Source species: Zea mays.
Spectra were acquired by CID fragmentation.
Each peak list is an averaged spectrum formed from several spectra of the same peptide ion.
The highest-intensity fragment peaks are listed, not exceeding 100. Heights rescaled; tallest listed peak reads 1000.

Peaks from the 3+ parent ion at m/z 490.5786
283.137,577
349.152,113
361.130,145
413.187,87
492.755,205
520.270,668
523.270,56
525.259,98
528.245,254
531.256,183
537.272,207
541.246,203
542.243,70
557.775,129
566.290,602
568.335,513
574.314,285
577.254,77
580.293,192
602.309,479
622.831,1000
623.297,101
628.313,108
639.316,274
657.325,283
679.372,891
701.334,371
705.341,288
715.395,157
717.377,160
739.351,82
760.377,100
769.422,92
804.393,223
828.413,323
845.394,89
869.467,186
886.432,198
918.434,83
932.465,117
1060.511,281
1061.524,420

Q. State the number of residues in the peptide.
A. 12 residues.

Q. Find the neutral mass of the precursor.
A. First m/z − 1.00728, then × 3: 1468.714 Da.

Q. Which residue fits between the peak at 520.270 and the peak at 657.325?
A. The two peaks differ by 137.055; this matches histidine (H), residue mass 137.059.

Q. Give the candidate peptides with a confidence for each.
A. {"YFVGAQFHPEFK": 0.99}

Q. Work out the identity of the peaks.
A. 520.270 -> y_4 | 657.325 -> y_5 | 804.393 -> y_6 | 932.465 -> y_7 | 1060.511 -> y_9 | 580.293 -> y_10++ | 639.316 -> y_5-H2O | 283.137 -> a_2 | 413.187 -> internal QFH